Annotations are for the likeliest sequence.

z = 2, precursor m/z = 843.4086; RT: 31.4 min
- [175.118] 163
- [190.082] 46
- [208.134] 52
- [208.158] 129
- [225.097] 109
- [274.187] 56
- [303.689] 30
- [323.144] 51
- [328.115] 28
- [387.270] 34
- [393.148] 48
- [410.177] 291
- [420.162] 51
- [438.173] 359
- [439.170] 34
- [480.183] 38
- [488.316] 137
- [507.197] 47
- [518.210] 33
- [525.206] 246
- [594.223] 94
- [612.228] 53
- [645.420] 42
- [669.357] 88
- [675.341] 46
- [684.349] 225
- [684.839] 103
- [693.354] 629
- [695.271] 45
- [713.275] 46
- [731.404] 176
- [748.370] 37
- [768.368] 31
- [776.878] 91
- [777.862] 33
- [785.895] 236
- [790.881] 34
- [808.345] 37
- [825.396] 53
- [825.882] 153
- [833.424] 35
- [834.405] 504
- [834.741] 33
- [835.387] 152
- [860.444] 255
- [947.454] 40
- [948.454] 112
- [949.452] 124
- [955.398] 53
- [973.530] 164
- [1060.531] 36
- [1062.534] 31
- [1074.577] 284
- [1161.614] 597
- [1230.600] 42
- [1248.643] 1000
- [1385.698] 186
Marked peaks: 175.12: y1 +R; 274.19: y2 +V; 387.27: y3 +I; 488.32: y4 +T; 731.40: y6 +NE; 860.44: y7 +E; 973.53: y8 +L; 1074.58: y9 +T; 1161.61: y10 +S; 1248.64: y11 +S; 1385.70: y12 +H; 693.35: y12 2+; 785.90: y14 2+ +GQ; 438.17: b4; 525.21: b5 +S; 612.23: b6 +S; 713.28: b7 +T; 955.40: b9 +LE; 684.35: y12-H2O 2+; 684.84: y12-NH3 2+; 748.37: y13-H2O 2+; 776.88: y14-H2O 2+; 420.16: b4-H2O; 507.20: b5-H2O; 594.22: b6-H2O; 695.27: b7-H2O; 410.18: a4; 834.41: p-H2O 2+; 225.10: int(HS); 323.14: int(GQH)
Proposed peptide: DGQHSSTLENETIVR
P(correct): 0.99
Elemental formula: C68H112N22O28; Theoretical neutral mass: 1684.8016 Da; Error: +0.6 ppm; Share of listed intensity explained: 80%; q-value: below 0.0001; Taxon: Amycolatopsis mediterranei; Order not fixed by the main ion series: G2-Q3, N10-E11

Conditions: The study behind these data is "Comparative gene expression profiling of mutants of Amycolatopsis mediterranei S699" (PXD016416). Organism: Amycolatopsis mediterranei S699. Sample conditions: material: cells. The protein sample was treated with trypsin for digestion. Acquisition instrument: Q Exactive.